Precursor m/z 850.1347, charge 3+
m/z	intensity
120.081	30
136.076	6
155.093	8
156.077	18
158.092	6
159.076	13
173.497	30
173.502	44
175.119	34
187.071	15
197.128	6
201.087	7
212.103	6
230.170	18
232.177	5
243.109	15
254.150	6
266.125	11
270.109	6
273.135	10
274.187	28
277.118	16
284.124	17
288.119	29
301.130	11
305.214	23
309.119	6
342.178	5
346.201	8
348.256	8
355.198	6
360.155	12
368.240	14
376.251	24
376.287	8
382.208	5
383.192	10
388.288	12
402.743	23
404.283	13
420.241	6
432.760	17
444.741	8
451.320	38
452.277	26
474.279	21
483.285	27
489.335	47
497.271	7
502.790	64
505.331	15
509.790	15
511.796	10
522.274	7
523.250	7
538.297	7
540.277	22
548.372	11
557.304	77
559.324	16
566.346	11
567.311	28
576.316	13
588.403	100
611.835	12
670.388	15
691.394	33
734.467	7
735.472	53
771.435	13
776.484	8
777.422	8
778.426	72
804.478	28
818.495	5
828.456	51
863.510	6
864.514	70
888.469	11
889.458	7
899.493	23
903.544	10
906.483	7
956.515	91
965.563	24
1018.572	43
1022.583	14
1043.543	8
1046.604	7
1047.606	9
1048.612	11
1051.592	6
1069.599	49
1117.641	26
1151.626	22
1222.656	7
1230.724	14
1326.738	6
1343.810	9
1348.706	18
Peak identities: y1+ +R at 175.12; y2+ +V at 274.19; y5+ +PGE at 557.30; y6+ +L at 670.39; y7+ +T at 771.44; y8+ +G at 828.46; y9+ +A at 899.49; y10+ +G at 956.52; y11+ +L at 1069.60; y14+ +GSI at 1326.74; b1+ +[TMTpro]-A at 376.25; b2+ +I at 489.34; b3+ +V at 588.40; b4+ +F at 735.47; b5+ +E at 864.51; b6+ +T at 965.56; b7+ +G at 1022.58; b8+ +E at 1151.63; b9+ +A at 1222.66; y1-NH3+ at 158.09; y5-NH3+ at 540.28; y11-H2O+ at 1051.59; b11-H2O+ at 1348.71; a1+ at 348.26; internal-TG at 159.08; internal-GE at 187.07; internal-EA at 201.09; internal-ETG-H2O at 270.11; internal-FE at 277.12; internal-PGE at 284.12; internal-ETG at 288.12; internal-PGEV at 383.19; imm F at 120.08; cleaved tag at 305.21
Best hit: [TMTpro]-AIVFETGEAGSILGAGTLPGEVR (confident, 99%)
Molecular formula: C107[13C]7H187N27[15N]2O36; Error: -1.8 ppm; Share of listed intensity explained: 49%; Bond coverage: 18 of 22; Order not shown by the fragments: G10-I12, P19-E21
Likely interfering peptide: [TMTpro]-VTEGLVDVILYHQPDDK[TMTpro], charge 3, m/z 850.47; its peaks: y1+ at 451.32; b2+ at 505.33; y2+ at 566.35; b4+ at 691.39; y4+ at 778.43; b5+ at 804.48; b6+ at 903.54; y5+ at 906.48; b7+ at 1018.57; y6+ at 1043.54; b8+ at 1117.64; b9+ at 1230.72; b10+ at 1343.81

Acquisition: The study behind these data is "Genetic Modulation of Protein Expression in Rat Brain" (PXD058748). Sample origin: Rattus norvegicus. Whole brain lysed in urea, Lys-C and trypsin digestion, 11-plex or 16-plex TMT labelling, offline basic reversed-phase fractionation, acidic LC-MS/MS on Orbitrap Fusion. Sample conditions: material: whole brain. Digest: trypsin. Acquisition details: instrument Orbitrap Fusion, fragmentation HCD.